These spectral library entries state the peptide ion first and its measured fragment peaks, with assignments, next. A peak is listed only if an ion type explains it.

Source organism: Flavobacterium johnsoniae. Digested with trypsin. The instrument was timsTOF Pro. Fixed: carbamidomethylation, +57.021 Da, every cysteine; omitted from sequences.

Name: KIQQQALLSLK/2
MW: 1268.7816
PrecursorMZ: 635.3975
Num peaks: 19
347.230 7 y3
460.311 3 y4
626.395 5 parent-H2O^2+
626.875 2 parent-NH3^2+
644.432 7 y6
697.405 4 b6
755.456 2 y7-NH3
772.495 2 y7
782.491 2 a7
792.467 2 b7-H2O
810.481 15 b7
900.537 3 y8
923.562 6 b8
992.600 5 b9-H2O
1010.609 2 b9
1011.591 8 y9-NH3
1123.668 3 b10
1141.691 3 y10
1269.790 100 parent
Chance of being right: 0.99

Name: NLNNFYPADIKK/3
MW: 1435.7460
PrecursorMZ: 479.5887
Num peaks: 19
200.135 14 a2
257.195 9 y2-H2O
275.206 7 y2
284.121 8 internal PAD
324.162 9 b3-H2O
336.206 11 y6^2+
342.173 11 b3
397.207 19 internal PADI
417.739 12 y7^2+
438.215 9 b4-H2O
439.191 22 b4-NH3
456.217 8 b4
503.321 11 y4
525.299 24 internal PADIK
574.361 10 y5
586.261 39 b5-NH3
603.292 58 b5
671.410 100 y6
834.468 31 y7
Chance of being right: 0.99

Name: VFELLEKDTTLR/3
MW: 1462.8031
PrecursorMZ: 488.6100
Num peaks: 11
389.249 18 y3
544.820 13 y9^2+
587.310 10 y5-H2O
600.337 30 y10-H2O^2+
605.329 35 y5
682.874 28 y11^2+
733.412 27 y6
844.458 13 y7-H2O
862.472 72 y7
975.538 43 y8
1217.675 100 y10
Chance of being right: 0.99